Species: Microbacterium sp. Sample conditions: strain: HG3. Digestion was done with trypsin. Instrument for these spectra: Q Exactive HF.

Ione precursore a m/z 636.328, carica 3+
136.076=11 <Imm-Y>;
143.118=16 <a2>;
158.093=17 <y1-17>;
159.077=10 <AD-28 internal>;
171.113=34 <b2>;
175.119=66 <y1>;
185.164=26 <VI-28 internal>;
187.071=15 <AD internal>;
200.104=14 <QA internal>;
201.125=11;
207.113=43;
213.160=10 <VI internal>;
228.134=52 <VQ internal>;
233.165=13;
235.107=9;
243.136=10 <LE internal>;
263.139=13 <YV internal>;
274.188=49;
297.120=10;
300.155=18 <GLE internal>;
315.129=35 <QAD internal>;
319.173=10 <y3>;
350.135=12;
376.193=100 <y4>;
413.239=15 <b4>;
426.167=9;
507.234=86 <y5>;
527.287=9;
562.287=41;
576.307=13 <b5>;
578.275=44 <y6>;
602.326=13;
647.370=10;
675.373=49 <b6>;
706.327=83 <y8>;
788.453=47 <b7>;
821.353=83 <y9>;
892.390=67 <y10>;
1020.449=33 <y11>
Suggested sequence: LGLEYVIVQADAGAMGGSR
Probability: 0.98
Modifications: none; Calculated monoisotopic mass: 1905.9618 Da; Intensity explained: 81%; Cleavages seen: 14 of 18; Observed mass: 1905.962 Da